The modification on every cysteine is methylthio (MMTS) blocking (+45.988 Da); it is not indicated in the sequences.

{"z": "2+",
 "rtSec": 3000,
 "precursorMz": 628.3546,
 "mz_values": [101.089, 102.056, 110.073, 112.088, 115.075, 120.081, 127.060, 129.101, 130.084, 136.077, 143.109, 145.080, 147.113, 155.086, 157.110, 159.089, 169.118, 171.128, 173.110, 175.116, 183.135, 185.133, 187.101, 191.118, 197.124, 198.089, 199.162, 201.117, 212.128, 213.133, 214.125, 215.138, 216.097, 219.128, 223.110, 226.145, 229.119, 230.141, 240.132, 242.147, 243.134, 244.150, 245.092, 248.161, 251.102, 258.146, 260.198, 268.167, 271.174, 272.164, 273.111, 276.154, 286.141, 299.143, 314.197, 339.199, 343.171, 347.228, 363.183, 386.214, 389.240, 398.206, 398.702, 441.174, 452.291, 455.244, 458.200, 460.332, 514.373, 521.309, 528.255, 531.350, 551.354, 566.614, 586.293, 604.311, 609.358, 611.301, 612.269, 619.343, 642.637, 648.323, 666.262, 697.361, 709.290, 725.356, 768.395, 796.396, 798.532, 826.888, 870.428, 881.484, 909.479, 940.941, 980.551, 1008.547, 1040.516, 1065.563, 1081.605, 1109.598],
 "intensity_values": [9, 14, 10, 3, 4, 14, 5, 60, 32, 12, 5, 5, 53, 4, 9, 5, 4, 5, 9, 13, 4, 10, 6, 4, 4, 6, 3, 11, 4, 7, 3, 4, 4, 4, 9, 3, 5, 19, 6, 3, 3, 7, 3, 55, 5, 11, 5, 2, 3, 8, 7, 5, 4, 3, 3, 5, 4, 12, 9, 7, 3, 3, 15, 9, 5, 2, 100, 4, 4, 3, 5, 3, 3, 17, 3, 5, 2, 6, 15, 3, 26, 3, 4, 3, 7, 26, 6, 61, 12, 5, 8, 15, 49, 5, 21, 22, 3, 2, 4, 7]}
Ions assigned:
y(1) +K	147.113
y(2) +T	248.161
y(3) +V	347.228
y(5) +AL	531.350
b(3) +RGE	343.171
b(4) +D	458.200
b(6) +PG	612.269
b(7) +L	725.356
b(7) 2+	363.183
b(8) +A	796.396
b(8) 2+	398.702
b(9) +L	909.479
b(9) 2+	455.244
b(10) +V	1008.547
b(11) +T	1109.598
y(1)-H2O	129.101
y(1)-NH3	130.084
b(4)-NH3	441.174
a(7)	697.361
a(8)	768.395
a(9)	881.484
a(10)	980.551
a(11)	1081.605
p-H2O 2+	619.343
internal PGL	268.167
internal PGLAL	452.291
internal PGLALV	551.354
imm. E	102.056
imm. R-NH3	112.088
Putative peptide: RGEDPGLALVTK
Match probability: 0.99
Modified residues: none
Theoretical neutral mass: 1254.6932 Da
Observed mass: 1254.695 Da

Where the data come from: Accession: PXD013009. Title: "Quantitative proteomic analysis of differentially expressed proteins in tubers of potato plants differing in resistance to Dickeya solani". The sample comes from Solanum tuberosum. Conditions of this sample: material: tuber tissue. Enzymatic digestion was performed using trypsin. Which instrument? Q Exactive.